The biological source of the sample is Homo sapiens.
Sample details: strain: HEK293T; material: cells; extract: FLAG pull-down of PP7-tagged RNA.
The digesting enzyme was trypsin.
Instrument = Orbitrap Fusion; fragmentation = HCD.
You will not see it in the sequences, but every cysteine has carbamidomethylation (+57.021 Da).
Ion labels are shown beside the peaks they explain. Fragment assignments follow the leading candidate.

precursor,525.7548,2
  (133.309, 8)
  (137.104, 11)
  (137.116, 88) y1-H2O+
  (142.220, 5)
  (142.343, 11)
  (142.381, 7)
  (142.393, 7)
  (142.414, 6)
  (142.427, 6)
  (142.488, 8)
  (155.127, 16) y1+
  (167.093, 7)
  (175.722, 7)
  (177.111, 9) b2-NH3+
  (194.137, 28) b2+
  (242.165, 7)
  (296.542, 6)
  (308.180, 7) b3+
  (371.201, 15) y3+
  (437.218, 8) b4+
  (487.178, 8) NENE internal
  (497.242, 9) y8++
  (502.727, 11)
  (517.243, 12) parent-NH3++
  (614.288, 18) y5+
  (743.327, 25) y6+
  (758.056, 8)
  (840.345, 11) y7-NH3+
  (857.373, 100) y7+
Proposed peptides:
- GK[Label:13C(6)15N(2)]NENESEK[Label:13C(6)15N(2)] (prob. 99%)
Modified residues: a heavy SILAC label on K2 and a heavy SILAC label on K9
Monoisotopic mass: 1049.4960 Da
Share of listed intensity explained: 76%
Bonds covered: 6 of 8
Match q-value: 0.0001
Measured neutral mass: 1049.495 Da
Stretches of unproven order: N5-E6, S7-E8